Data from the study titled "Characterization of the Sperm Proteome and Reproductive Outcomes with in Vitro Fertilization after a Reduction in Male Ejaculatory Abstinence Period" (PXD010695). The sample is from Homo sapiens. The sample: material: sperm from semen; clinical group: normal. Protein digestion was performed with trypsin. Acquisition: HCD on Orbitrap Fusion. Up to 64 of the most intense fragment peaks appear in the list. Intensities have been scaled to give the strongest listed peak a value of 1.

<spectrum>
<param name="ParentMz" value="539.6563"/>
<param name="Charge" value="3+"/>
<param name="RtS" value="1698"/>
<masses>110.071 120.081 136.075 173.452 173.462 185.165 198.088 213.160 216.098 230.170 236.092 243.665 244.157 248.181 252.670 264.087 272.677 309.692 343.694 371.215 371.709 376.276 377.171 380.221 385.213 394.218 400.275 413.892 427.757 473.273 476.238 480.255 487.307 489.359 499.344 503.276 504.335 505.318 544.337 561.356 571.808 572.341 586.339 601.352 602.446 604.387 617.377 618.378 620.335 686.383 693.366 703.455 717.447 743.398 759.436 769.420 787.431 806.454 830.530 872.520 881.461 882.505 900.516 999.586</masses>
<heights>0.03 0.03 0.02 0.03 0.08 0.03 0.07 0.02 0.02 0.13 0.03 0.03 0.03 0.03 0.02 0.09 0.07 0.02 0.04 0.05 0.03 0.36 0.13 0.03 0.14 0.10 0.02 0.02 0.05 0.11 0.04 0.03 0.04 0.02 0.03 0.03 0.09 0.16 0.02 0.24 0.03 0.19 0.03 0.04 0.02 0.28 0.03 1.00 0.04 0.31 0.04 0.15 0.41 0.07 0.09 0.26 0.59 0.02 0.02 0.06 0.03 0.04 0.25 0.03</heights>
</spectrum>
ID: (+229.16)-GWVNTLVGGQK(+229.16)
P(correct): 99%
Modifications: a TMT 6/10/11-plex tag on the N-terminus and a TMT 6/10/11-plex tag on K11; Calculated monoisotopic mass: 1615.9452 Da; Precursor mass error: +1.2 ppm; Intensity explained: 68%; Bond coverage: 9 of 10; Source protein: Insulin-degrading enzyme (IDE, P14735); Taxon: Homo sapiens; Measured neutral mass: 1615.947 Da
Labelled peaks: [(185.17, "LV-CO internal"), (198.09, "NT-H2O internal"), (213.16, "LV internal"), (216.10, "NT internal"), (230.17, "tag ion"), (244.16, "y2-NH3++"), (252.67, "y2++"), (309.69, "y4++"), (376.28, "y1"), (473.27, "b2"), (487.31, "y2-NH3"), (504.34, "y2"), (561.36, "y3"), (572.34, "b3"), (601.35, "y4-NH3"), (618.38, "y4"), (686.38, "b4"), (717.45, "y5"), (759.44, "a5"), (769.42, "b5-H2O"), (787.43, "b5"), (830.53, "y6"), (872.52, "a6"), (882.51, "b6-H2O"), (900.52, "b6"), (999.59, "b7")]